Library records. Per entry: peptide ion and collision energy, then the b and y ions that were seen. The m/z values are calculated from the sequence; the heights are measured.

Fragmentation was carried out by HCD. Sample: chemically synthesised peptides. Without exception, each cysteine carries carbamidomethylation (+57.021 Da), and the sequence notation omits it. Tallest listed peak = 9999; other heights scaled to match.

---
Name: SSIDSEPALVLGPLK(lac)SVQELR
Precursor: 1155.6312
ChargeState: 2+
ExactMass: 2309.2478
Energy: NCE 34
Mz: [175.071, 175.119, 288.155, 288.203, 403.182, 417.246, 490.214, 545.304, 599.843, 619.257, 644.373, 731.405, 787.347, 846.506, 900.431, 931.521, 999.499, 1044.605, 1141.658, 1198.679, 1311.763, 1410.832, 1523.916, 1594.953, 1692.005, 1821.048]
ab: [595, 2966, 307, 974, 741, 333, 228, 493, 132, 356, 194, 1539, 465, 132, 347, 813, 222, 150, 4004, 9999, 8461, 4018, 1402, 508, 6025, 210]
ann: ["b2+", "y1+", "b3+", "y2+", "b4+", "y3+", "b5+", "y4+", "y10++", "b6+", "y5+", "y6+", "b8+", "y15++", "b9+", "y7+", "b10+", "y8+", "y9+", "y10+", "y11+", "y12+", "y13+", "y14+", "y15+", "y16+"]

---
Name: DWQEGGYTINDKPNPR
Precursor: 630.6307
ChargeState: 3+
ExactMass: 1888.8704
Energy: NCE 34
Mz: [175.119, 272.172, 302.114, 306.185, 386.215, 420.720, 430.172, 477.262, 483.267, 527.786, 609.317, 611.362, 637.828, 666.339, 726.389, 730.860, 794.889, 840.432, 953.516, 1054.564, 1217.627, 1274.649, 1331.670, 1460.713]
ab: [9965, 2053, 5390, 376, 1632, 1366, 1015, 1043, 9999, 2387, 1104, 7846, 1446, 5331, 3488, 3420, 1511, 8129, 3755, 4043, 723, 594, 1374, 369]
ann: ["y1+", "y2+", "b2+", "y5++", "y3+", "y7++", "b3+", "y8++", "y4+", "y9++", "y10++", "y5+", "y11++", "y12++", "y6+", "y13++", "y14++", "y7+", "y8+", "y9+", "y10+", "y11+", "y12+", "y13+"]

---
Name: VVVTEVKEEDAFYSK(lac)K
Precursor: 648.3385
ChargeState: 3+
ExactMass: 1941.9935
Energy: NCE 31
Mz: [147.113, 199.144, 298.213, 299.166, 347.229, 372.700, 434.261, 597.324, 627.371, 658.822, 708.356, 744.393, 772.878, 815.430, 823.401, 872.936, 884.509, 930.457, 1059.499, 1188.542]
ab: [9169, 9999, 2636, 755, 2048, 157, 3896, 3098, 78, 806, 1903, 1393, 2059, 2174, 4226, 4062, 175, 1499, 1898, 2583]
ann: ["y1+", "b2+", "b3+", "y4++", "y2+", "y5++", "y3+", "y4+", "b6+", "y10++", "y11++", "y5+", "y12++", "y6+", "y13++", "y14++", "b8+", "y7+", "y8+", "y9+"]

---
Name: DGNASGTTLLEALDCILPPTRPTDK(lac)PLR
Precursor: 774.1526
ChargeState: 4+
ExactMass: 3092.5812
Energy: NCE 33
Mz: [173.056, 175.119, 287.099, 288.203, 358.136, 385.256, 418.238, 445.168, 449.753, 450.589, 502.189, 527.804, 578.328, 585.372, 603.237, 626.854, 655.359, 675.380, 700.399, 704.285, 731.922, 788.464, 801.446, 817.369, 898.499, 930.453, 936.504, 993.525, 1059.495, 1130.532, 1243.616, 1252.701, 1255.116, 1349.754, 1358.643]
ab: [192, 448, 876, 13, 497, 223, 56, 172, 25, 732, 58, 43, 68, 2959, 102, 1149, 19, 9999, 46, 119, 3667, 1343, 18, 349, 423, 325, 172, 31, 345, 427, 100, 20, 59, 38, 74]
ann: ["b2+", "y1+", "b3+", "y2+", "b4+", "y3+", "y10+++", "b5+", "y7++", "y11+++", "b6+", "y8++", "y9++", "y4+", "b7+", "y10++", "y16+++", "y11++", "y5+", "b8+", "y12++", "y13++", "y6+", "b9+", "y7+", "b10+", "y25+++", "y27+++", "b11+", "b12+", "b13+", "y10+", "b24++", "y11+", "b14+"]

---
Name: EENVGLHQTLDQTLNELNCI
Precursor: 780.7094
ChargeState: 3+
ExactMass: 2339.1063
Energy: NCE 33
Mz: [132.102, 259.092, 292.133, 373.135, 406.175, 472.204, 504.741, 519.260, 529.225, 618.796, 642.309, 682.826, 733.350, 762.345, 779.368, 789.892, 846.913, 875.429, 907.427, 911.434, 976.477, 1008.474, 1104.535, 1121.559, 1219.562, 1236.585, 1364.644, 1465.692, 1561.753, 1578.776, 1692.819]
ab: [1827, 1606, 9999, 2059, 2031, 481, 174, 807, 278, 449, 389, 577, 1242, 723, 1289, 357, 520, 203, 1131, 1788, 1711, 1608, 1236, 1675, 1169, 3083, 1675, 806, 796, 682, 258]
ann: ["y1+", "b2+", "y2+", "b3+", "y3+", "b4+", "b9++", "y4+", "b5+", "b11++", "b6+", "b12++", "b13++", "y6+", "b7+", "b14++", "b15++", "y7+", "b8+", "b16++", "y8+", "b9+", "y9+", "b10+", "y10+", "b11+", "b12+", "b13+", "y13+", "b14+", "b15+"]

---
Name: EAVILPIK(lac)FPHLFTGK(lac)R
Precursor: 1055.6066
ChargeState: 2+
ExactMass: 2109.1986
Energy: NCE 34
Mz: [175.119, 201.087, 300.155, 375.235, 413.239, 432.257, 514.288, 526.324, 533.304, 680.373, 687.880, 744.422, 792.948, 793.457, 849.490, 930.516, 1027.568, 1174.637, 1374.753, 1487.837, 1584.890, 1697.974, 1811.058]
ab: [718, 3073, 5829, 185, 1802, 135, 321, 189, 347, 624, 363, 148, 1166, 1782, 534, 415, 4751, 2170, 1211, 633, 9999, 1465, 281]
ann: ["y1+", "b2+", "b3+", "y2+", "b4+", "y3+", "y8++", "b5+", "y4+", "y5+", "y10++", "y11++", "y12++", "y6+", "y13++", "y7+", "y8+", "y9+", "y10+", "y11+", "y12+", "y13+", "y14+"]

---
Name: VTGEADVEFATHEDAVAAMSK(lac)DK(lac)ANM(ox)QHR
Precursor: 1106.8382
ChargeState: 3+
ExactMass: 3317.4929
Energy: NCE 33
Mz: [175.119, 201.123, 258.145, 312.178, 387.187, 458.225, 486.738, 573.251, 644.309, 701.315, 772.352, 786.844, 972.468, 1087.495, 1287.611]
ab: [9999, 9032, 2824, 6201, 4065, 2883, 4768, 3813, 2396, 5122, 8046, 3254, 5751, 8700, 3818]
ann: ["y1+", "b2+", "b3+", "y2+", "b4+", "b5+", "y7++", "b6+", "y9++", "y5+", "y6+", "b15++", "y7+", "y8+", "y9+"]

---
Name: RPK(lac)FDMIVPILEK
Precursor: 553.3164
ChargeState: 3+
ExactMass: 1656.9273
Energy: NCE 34
Mz: [147.113, 227.642, 276.155, 300.192, 389.239, 454.277, 502.324, 599.376, 698.445, 716.373, 811.529, 847.413, 960.497]
ab: [1747, 1123, 6430, 2783, 3840, 1832, 1238, 9696, 3388, 9999, 1215, 9711, 6533]
ann: ["y1+", "b3++", "y2+", "y5++", "y3+", "b3+", "y4+", "y5+", "y6+", "b5+", "y7+", "b6+", "b7+"]